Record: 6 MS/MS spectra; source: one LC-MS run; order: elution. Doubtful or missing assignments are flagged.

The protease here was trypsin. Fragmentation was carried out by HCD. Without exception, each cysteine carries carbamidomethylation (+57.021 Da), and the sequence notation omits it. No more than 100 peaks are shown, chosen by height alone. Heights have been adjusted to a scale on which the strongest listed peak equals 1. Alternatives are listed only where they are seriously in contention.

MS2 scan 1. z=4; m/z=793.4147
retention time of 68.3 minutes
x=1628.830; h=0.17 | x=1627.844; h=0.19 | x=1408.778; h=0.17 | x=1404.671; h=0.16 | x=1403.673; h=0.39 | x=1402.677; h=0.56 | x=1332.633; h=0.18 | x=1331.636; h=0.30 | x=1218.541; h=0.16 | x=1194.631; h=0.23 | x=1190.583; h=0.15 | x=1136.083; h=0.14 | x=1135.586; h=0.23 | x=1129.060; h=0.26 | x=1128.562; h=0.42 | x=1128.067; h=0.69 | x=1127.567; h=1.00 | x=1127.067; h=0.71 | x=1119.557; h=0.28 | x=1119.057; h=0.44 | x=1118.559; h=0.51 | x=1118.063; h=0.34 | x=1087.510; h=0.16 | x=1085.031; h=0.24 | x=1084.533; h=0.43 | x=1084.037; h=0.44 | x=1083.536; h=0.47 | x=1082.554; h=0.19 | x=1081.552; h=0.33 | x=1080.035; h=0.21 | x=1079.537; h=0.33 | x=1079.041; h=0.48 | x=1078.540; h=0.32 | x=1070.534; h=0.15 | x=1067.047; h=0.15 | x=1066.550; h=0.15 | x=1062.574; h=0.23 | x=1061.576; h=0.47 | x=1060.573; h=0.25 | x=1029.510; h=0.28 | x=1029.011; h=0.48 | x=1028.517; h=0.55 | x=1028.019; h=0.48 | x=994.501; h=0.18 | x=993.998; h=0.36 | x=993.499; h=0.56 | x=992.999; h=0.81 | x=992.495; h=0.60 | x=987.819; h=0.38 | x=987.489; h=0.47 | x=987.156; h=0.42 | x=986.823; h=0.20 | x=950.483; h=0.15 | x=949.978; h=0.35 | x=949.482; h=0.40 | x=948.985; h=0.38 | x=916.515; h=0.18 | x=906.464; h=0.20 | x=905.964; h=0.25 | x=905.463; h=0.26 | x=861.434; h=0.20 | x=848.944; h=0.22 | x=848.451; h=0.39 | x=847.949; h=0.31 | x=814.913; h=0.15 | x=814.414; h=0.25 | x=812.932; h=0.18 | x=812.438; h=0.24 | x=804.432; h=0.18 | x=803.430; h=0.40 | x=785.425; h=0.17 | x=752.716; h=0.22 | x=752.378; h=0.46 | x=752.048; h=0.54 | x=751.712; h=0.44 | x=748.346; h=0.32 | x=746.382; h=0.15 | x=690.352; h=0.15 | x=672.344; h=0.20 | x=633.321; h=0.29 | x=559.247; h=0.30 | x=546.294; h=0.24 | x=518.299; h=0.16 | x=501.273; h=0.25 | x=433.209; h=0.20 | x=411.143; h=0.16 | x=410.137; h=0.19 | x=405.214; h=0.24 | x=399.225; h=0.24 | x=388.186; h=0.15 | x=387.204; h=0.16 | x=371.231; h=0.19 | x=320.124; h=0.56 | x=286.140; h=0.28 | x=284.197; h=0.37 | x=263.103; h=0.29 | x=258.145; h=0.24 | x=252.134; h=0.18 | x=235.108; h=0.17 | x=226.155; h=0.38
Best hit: VIGSTEESVHFLMLPKPDESLIDETVER
ID confidence: 0.90
Mass error: +14.0 ppm
Peak annotations: 633.321 is y(5) | 748.346 is y(6) | 814.414 is y(14)(2+) | 814.913 is y(14)(2+) 13C | 861.434 is y(7) | 986.823 is y(26)(3+) | 987.156 is y(26)(3+) 13C | 987.489 is y(26)(3+) 13C2 | 987.819 is y(26)(3+) 13C3 | 992.999 is y(17)(2+) | 993.499 is y(17)(2+) 13C | 993.998 is y(17)(2+) 13C2 | 994.501 is y(17)(2+) 13C3 | 1066.550 is y(18)(2+) | 1067.047 is y(18)(2+) 13C | 1190.583 is y(10) | 1402.677 is y(12) | 1403.673 is y(12) 13C | 1404.671 is y(12) 13C2 | 1627.844 is y(14)

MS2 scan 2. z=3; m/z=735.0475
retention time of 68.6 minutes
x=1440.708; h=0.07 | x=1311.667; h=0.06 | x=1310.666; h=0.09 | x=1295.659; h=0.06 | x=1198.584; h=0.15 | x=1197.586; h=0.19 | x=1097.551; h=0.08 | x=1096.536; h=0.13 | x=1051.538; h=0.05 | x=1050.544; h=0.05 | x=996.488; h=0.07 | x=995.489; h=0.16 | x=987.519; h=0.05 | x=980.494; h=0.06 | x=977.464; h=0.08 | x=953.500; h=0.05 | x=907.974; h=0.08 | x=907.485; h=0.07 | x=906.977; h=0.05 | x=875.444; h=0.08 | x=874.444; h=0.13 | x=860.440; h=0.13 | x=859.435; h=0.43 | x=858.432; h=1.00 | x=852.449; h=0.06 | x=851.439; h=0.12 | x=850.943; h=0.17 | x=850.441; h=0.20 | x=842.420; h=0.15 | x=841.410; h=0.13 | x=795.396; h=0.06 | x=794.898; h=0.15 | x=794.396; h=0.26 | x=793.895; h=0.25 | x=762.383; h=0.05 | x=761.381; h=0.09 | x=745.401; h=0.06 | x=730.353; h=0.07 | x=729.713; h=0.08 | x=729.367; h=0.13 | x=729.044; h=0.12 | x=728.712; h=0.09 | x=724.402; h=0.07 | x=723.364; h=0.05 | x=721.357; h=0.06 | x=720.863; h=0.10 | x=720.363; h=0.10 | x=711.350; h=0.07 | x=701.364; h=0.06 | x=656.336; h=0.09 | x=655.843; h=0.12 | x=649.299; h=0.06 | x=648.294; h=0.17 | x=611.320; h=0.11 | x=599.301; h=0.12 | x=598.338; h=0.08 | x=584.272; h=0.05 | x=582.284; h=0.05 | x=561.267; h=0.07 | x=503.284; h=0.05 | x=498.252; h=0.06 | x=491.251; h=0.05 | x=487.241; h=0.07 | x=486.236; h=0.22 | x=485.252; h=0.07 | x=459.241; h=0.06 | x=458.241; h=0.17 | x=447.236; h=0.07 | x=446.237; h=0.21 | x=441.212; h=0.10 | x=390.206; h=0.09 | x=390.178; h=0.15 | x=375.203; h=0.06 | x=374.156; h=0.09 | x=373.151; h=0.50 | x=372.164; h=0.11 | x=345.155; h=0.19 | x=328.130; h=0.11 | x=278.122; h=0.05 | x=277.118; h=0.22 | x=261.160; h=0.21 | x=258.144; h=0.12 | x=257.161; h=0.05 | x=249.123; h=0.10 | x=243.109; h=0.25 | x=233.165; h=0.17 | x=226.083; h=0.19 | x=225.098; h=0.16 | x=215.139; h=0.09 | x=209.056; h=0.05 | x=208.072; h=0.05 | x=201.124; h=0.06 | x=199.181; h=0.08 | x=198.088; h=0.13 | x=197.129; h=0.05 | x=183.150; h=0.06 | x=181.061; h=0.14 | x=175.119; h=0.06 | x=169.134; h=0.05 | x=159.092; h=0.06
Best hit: QNFLLFEITTHPLSDGNQK isolated at M+1
ID confidence: 0.99
Peak annotations: 197.129 is int(IT-H2O) | 201.124 is int(LS) | 215.139 is int(IT) | 225.098 is b(2)-H2O | 226.083 is b(2)-NH3 | 233.165 is int(FL-CO) | 243.109 is b(2) | 249.123 is int(FE-CO) | 257.161 is y(2)-H2O | 258.144 is y(2)-NH3 | 261.160 is int(FL) | 277.118 is int(FE) | 278.122 is int(FE) 13C | 372.164 is b(3)-H2O | 373.151 is b(3)-NH3 | 374.156 is b(3)-NH3 13C | 375.203 is int(NFL) | 390.178 is b(3) | 390.206 is int(LFE) | 446.237 is y(4) | 447.236 is y(4) 13C | 485.252 is b(4)-H2O | 486.236 is b(4)-NH3 | 487.241 is b(4)-NH3 13C | 491.251 is int(FEIT) | 498.252 is y(9)(2+) | 503.284 is int(LLFE) | 561.267 is y(5) | 584.272 is int(PLSDGN) | 598.338 is b(5)-H2O | 599.301 is y(11)(2+) | 648.294 is y(6) | 649.299 is y(6) 13C | 655.843 is y(12)(2+) | 711.350 is y(13)-H2O(2+) | 720.363 is y(13)(2+) | 720.863 is y(13)(2+) 13C | 728.712 is p-H2O(3+) | 729.044 is p-H2O(3+) 13C | 745.401 is b(6)-H2O | 761.381 is y(7) | 762.383 is y(7) 13C | 793.895 is y(14)(2+) | 794.396 is y(14)(2+) 13C | 794.898 is y(14)(2+) 13C2 | 795.396 is y(14)(2+) 13C3 | 841.410 is y(8)-NH3 | 842.420 is y(8)-NH3 13C | 850.441 is y(15)(2+) | 850.943 is y(15)(2+) 13C | 851.439 is y(15)(2+) 13C2 | 858.432 is y(8) | 859.435 is y(8) 13C | 860.440 is y(8) 13C2 | 874.444 is b(7)-H2O | 875.444 is b(7)-H2O 13C | 906.977 is y(16)(2+) | 907.485 is y(16)(2+) 13C | 977.464 is y(9)-H2O | 987.519 is b(8)-H2O | 995.489 is y(9) | 996.488 is y(9) 13C | 1096.536 is y(10) | 1197.586 is y(11) | 1198.584 is y(11) 13C | 1310.666 is y(12) | 1311.667 is y(12) 13C

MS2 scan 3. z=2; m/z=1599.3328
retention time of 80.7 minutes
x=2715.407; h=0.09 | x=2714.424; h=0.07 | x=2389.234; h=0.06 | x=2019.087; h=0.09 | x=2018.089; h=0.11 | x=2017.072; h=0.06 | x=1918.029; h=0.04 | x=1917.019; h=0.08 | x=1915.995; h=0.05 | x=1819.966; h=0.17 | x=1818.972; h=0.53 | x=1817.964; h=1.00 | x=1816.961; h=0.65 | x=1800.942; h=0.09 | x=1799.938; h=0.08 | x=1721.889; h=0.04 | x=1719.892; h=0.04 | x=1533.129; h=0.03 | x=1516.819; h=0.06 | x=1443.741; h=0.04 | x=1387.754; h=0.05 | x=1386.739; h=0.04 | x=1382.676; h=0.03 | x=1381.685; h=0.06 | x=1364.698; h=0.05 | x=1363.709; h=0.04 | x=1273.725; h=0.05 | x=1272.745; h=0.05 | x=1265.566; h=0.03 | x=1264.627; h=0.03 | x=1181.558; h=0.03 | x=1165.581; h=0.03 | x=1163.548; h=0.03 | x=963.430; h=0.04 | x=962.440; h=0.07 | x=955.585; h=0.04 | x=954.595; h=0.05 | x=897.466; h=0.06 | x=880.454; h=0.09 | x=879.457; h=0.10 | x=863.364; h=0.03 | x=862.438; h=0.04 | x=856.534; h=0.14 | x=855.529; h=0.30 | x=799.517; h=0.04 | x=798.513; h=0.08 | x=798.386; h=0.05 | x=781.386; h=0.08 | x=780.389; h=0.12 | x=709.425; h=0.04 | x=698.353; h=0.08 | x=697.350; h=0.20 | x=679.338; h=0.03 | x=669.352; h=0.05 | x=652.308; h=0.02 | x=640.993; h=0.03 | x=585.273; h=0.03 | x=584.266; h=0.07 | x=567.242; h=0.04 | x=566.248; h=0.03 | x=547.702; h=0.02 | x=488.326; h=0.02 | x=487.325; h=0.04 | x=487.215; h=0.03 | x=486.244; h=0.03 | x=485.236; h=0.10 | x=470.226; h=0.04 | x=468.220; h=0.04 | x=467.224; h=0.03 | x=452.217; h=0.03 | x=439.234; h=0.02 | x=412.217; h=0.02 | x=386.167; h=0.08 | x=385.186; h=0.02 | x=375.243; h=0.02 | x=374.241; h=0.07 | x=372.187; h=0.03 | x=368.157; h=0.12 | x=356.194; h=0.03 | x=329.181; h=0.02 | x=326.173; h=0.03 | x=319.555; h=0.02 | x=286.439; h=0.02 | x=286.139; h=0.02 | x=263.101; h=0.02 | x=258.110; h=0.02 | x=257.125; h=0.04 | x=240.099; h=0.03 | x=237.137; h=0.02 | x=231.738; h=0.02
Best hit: EGAQVPLDGSNITVPGFENGNFVGPTILAGVK
ID confidence: 0.90
Mass error: +3.3 ppm
Peak annotations: 240.099 is b(3)-H2O | 257.125 is int(GAQ) | 258.110 is b(3) | 286.139 is int(LDG) | 326.173 is int(PLD) | 329.181 is int(NIT) | 356.194 is int(GAQV) | 368.157 is b(4)-H2O | 372.187 is int(GSNI) | 374.241 is y(4) | 375.243 is y(4) 13C | 386.167 is b(4) | 467.224 is b(5)-H2O | 470.226 is int(PLDGS) | 485.236 is b(5) | 486.244 is b(5) 13C | 487.325 is y(5) | 488.326 is y(5) 13C | 584.266 is int(PLDGSN) | 585.273 is int(PLDGSN) 13C | 798.513 is y(8) | 799.517 is y(8) 13C | 855.529 is y(9) | 856.534 is y(9) 13C | 954.595 is y(10) | 1163.548 is b(12)-H2O | 1181.558 is b(12) | 1264.627 is b(13)-H2O | 1272.745 is y(13) | 1363.709 is b(14)-H2O | 1381.685 is b(14) | 1382.676 is b(14) 13C | 1719.892 is y(17) | 1799.938 is y(18)-NH3 | 1800.942 is y(18)-NH3 13C | 1816.961 is y(18) | 1817.964 is y(18) 13C | 1818.972 is y(18) 13C2 | 1819.966 is y(18) 13C3 | 1915.995 is y(19) | 2017.072 is y(20) | 2018.089 is y(20) 13C | 2019.087 is y(20) 13C2

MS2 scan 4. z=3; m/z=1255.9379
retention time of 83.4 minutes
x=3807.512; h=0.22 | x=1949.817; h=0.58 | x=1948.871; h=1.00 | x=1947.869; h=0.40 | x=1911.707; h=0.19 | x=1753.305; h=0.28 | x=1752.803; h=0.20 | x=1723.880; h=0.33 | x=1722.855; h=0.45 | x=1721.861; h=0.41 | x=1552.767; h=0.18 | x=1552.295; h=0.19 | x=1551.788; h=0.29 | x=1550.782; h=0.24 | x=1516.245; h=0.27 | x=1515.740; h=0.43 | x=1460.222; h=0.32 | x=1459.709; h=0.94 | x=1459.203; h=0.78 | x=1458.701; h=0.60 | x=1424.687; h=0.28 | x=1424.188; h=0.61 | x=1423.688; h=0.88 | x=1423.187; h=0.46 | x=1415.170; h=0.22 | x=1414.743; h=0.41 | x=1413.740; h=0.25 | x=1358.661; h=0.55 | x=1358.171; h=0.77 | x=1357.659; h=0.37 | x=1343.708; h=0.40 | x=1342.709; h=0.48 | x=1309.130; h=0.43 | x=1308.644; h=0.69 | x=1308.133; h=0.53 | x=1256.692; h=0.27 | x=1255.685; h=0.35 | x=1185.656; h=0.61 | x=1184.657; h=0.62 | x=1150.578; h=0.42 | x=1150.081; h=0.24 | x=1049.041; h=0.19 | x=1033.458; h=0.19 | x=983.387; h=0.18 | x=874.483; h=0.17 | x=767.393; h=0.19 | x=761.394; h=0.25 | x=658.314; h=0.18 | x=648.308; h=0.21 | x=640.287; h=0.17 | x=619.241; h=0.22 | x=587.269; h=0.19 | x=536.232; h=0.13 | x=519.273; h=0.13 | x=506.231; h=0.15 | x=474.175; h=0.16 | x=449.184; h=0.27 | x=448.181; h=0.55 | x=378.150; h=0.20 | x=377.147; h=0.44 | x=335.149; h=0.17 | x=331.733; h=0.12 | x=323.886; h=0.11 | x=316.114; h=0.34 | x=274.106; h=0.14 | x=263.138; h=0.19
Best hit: YVSADEALAMVNSDSDIYVGNHASAPNVLLEALCR isolated at M+1
ID confidence: 0.99
Peak annotations: 263.138 is b(2) | 316.114 is int(ADE) | 335.149 is y(2) | 519.273 is y(4) | 536.232 is b(5) | 648.308 is y(5) | 761.394 is y(6) | 767.393 is y(14)-NH3(2+) | 874.483 is y(7) | 1033.458 is b(10)-H2O | 1049.041 is y(19)(2+) | 1150.081 is y(21)(2+) | 1150.578 is y(21)(2+) 13C | 1184.657 is y(10) | 1185.656 is y(10) 13C | 1308.133 is y(24)(2+) | 1308.644 is y(24)(2+) 13C | 1342.709 is y(12) | 1343.708 is y(12) 13C | 1357.659 is y(25)(2+) | 1358.171 is y(25)(2+) 13C | 1358.661 is y(25)(2+) 13C2 | 1413.740 is y(13) | 1414.743 is y(13) 13C | 1423.187 is y(26)(2+) | 1423.688 is y(26)(2+) 13C | 1424.188 is y(26)(2+) 13C2 | 1424.687 is y(26)(2+) 13C3 | 1458.701 is y(27)(2+) | 1459.203 is y(27)(2+) 13C | 1459.709 is y(27)(2+) 13C2 | 1460.222 is y(27)(2+) 13C3 | 1550.782 is y(14) | 1551.788 is y(14) 13C | 1721.861 is y(16) | 1722.855 is y(16) 13C

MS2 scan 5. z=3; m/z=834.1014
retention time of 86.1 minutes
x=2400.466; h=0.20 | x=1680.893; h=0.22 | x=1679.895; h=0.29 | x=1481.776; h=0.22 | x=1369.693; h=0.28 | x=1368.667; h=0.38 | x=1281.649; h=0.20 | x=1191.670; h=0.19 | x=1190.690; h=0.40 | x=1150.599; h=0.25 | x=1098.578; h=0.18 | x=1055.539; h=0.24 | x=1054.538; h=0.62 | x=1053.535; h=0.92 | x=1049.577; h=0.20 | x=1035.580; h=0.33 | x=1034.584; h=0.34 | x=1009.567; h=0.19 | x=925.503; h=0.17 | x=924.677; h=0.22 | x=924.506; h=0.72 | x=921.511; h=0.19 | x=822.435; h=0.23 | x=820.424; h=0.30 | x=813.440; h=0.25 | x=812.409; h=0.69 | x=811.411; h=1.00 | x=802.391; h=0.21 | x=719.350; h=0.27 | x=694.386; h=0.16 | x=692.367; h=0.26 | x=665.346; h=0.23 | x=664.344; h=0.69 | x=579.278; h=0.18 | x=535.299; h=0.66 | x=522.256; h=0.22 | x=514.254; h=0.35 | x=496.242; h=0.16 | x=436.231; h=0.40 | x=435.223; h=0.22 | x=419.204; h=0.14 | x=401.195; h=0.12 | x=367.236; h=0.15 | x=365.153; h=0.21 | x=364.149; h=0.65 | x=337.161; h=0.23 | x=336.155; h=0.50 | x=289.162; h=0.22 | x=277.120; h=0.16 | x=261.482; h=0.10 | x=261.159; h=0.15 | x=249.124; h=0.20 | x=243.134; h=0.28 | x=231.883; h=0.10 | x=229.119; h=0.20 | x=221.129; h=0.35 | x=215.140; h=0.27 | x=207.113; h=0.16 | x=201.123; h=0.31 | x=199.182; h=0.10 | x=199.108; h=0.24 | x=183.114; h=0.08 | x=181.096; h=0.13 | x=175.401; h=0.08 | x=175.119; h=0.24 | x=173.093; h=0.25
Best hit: TAYVSGLQPTISDIELFEVFNR isolated at M+1
ID confidence: 0.99
Peak annotations: 173.093 is b(2) | 175.119 is y(1) | 181.096 is int(PT-H2O) | 183.114 is int(IS-H2O) | 199.108 is int(PT) | 201.123 is int(IS) | 215.140 is int(TI) | 229.119 is int(DI) | 243.134 is int(IE) | 249.124 is int(FE-CO) | 261.159 is int(LF) | 277.120 is int(FE) | 289.162 is y(2) | 336.155 is b(3) | 337.161 is b(3) 13C | 419.204 is y(3)-NH3 | 435.223 is b(4) | 436.231 is y(3) | 514.254 is int(PTISD) | 522.256 is b(5) | 535.299 is y(4) | 579.278 is b(6) | 664.344 is y(5) | 665.346 is y(5) 13C | 692.367 is b(7) | 811.411 is y(6) | 812.409 is y(6) 13C | 820.424 is b(8) | 924.506 is y(7) | 925.503 is y(7) 13C | 1053.535 is y(8) | 1054.538 is y(8) 13C | 1055.539 is y(8) 13C2 | 1281.649 is y(10) | 1368.667 is y(11) | 1481.776 is y(12)

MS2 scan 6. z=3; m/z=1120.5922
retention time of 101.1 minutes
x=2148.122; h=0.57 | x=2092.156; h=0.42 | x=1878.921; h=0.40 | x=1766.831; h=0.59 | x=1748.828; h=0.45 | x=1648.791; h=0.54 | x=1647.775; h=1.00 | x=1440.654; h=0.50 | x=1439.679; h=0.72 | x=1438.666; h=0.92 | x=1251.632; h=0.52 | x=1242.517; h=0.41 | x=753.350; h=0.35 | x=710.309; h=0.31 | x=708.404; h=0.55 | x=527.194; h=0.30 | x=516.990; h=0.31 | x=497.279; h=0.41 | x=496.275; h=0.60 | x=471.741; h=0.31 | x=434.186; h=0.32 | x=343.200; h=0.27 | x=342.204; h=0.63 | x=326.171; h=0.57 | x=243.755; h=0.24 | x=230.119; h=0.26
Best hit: DLLATLNQVEIGVLINNVGMSYEYPDVLHK isolated at M+2
ID confidence: 0.55
Peak annotations: 342.204 is b(3) | 496.275 is b(5)-H2O | 497.279 is b(5)-H2O 13C | 708.404 is y(6) | 1438.666 is y(12) | 1439.679 is y(12) 13C | 1748.828 is y(15)-NH3 | 1878.921 is y(16) | 2148.122 is y(19)